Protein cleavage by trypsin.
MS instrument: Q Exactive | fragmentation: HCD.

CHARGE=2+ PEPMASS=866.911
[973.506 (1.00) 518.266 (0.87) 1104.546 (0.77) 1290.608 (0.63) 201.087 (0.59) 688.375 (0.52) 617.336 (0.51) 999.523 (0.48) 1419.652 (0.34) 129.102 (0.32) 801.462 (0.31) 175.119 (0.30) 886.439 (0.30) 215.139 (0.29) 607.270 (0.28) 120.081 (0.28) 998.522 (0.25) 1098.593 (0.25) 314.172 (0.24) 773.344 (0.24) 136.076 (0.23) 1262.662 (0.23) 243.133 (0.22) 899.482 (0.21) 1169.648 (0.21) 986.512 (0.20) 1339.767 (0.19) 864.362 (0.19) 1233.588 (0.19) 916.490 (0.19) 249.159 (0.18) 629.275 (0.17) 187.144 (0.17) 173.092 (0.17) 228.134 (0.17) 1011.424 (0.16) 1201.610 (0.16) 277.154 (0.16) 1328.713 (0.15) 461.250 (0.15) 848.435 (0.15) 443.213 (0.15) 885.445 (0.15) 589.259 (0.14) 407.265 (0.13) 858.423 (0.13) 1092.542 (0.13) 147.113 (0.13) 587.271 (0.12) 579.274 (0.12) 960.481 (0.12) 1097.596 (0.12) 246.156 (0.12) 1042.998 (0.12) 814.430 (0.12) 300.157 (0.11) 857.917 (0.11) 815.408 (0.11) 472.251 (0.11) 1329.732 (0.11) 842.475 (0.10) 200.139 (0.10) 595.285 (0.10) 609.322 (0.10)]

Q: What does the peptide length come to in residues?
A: 17 residues in total.

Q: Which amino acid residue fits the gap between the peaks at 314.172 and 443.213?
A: Taking the difference yields 129.041, in agreement with glutamate (E), residue mass 129.043.

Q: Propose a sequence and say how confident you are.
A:
1. AEIEGEMGDLAVGSQAR [very strong, 99%]

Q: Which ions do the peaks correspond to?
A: a(2)+ at 173.092; y(1)+ at 175.119; b(2)+ at 201.087; int EI-CO at 215.139; int AVG at 228.134; int EI at 243.133; y(2)+ at 246.156; int IEG at 300.157; b(3)+ at 314.172; b(4)+ at 443.213; y(4)+ at 461.250; y(5)+ at 518.266; y(6)+ at 617.336; b(6)+ at 629.275; y(7)+ at 688.375; y(8)+ at 801.462; y(9)+ at 916.490; y(10)+ at 973.506; y(11)+ at 1104.546; y(12)+ at 1233.588; y(13)+ at 1290.608; y(14)+ at 1419.652

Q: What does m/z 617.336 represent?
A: For m/z 617.336, the assignment is y(6)+: the last 6 residues (VGSQAR), charge 1+.

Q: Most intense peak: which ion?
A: m/z 973.506 is labelled y(10)+, which refers to the last 10 residues (GDLAVGSQAR), charge 1+.